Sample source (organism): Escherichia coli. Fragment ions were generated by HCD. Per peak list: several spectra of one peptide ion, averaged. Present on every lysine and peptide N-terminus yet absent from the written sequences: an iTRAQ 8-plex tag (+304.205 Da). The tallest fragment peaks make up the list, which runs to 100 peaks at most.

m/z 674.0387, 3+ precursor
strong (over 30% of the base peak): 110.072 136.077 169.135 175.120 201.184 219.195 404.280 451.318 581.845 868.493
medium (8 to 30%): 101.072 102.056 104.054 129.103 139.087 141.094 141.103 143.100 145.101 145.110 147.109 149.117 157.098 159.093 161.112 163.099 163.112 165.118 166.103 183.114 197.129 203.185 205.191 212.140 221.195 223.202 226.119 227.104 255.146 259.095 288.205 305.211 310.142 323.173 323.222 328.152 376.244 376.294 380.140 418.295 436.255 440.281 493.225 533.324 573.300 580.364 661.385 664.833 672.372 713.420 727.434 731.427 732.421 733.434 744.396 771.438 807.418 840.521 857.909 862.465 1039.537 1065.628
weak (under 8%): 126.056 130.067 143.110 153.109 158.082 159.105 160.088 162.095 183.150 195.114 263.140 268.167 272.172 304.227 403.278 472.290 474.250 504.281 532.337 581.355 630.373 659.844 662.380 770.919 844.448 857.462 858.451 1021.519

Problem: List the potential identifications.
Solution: LNEAYSGLPVAEVTPR 99%

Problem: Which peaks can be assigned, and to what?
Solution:
Imm-E	102.056
Imm-Y	136.077
y1	175.120
y2-NH3	255.146
y2	272.172
cleaved tag	305.211
b1	418.295
y4	472.290
b2	532.337
b3	661.385
b3 iso1	662.380
y6	672.372
b4	732.421
b4 iso1	733.434
y7	771.438
y8	868.493
b7-H2O	1021.519
b7	1039.537

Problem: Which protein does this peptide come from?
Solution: Biodegradative arginine decarboxylase (adiA, P28629), residues 651 to 666.